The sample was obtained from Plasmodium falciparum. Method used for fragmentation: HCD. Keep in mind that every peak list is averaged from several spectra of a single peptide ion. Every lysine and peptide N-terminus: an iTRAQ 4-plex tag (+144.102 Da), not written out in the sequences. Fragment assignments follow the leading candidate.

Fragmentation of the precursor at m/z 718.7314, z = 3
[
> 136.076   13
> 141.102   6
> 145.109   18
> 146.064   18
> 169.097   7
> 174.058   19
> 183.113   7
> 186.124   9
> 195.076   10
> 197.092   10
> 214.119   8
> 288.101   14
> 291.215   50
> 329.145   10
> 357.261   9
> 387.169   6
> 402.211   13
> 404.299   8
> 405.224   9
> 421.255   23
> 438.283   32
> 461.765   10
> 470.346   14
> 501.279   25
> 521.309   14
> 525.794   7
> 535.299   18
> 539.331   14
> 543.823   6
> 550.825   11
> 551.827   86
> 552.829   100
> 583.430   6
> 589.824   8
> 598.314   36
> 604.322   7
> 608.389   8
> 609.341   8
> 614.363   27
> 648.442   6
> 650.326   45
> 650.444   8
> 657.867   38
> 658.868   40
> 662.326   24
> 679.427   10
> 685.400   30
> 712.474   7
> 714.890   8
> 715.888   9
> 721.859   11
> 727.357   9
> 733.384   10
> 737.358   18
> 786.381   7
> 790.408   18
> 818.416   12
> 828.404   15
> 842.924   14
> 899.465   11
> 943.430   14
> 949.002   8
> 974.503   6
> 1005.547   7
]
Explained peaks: [(421.26, "y3"), (650.33, "y5"), (461.77, "y6^2"), (721.86, "y10^2"), (786.38, "y11^2"), (842.92, "y12^2"), (899.47, "y13^2"), (949.00, "y14^2"), (357.26, "b2"), (470.35, "b3"), (583.43, "b4"), (712.47, "b5"), (136.08, "Imm-Y"), (145.11, "tag ion")]
Best candidate: LVILEYNNEKNDFVR - 0.99
Intensity explained: 18%